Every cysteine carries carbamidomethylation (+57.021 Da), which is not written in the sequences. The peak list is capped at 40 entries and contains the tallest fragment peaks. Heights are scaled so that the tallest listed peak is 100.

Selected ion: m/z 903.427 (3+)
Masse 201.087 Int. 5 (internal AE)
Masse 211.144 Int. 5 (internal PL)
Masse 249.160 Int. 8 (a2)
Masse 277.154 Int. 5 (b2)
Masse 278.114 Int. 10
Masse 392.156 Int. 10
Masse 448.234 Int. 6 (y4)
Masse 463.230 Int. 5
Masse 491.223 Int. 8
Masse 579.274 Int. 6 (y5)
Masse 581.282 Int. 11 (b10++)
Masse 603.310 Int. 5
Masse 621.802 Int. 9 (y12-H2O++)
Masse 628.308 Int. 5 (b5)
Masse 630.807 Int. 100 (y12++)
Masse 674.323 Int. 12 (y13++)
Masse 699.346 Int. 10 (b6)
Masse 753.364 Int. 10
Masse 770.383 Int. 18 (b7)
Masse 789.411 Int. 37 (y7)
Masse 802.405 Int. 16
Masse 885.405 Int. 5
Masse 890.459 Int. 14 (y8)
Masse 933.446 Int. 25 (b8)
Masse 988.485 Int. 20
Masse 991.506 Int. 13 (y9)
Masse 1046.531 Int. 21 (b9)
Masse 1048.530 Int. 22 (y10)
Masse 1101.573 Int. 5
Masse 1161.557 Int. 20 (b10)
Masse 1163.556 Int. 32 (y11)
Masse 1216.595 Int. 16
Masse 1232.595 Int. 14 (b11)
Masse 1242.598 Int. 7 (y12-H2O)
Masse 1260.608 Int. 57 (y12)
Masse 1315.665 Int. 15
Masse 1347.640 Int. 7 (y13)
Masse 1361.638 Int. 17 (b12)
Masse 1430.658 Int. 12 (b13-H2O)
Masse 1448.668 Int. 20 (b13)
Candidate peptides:
* YLVDHAAYIDAESPN[Deamidated]GTTPLMMAAR	0.99
Mods: deamidation on N15; Share of listed intensity explained: 80%; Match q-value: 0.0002

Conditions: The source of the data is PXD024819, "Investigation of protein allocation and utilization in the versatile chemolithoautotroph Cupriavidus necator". Organism(s): Cupriavidus necator H16. Conditions of this sample: strain: H16 (DSM 428); genome: GCA_000009285.2; material: whole cells; setting: chemostat steady state; medium: minimal medium, ammonium limitation (fructose carbon source); dilution rate: 0.20 per hour. Protein cleavage by trypsin. Spectra were recorded on Q Exactive HF using HCD fragmentation.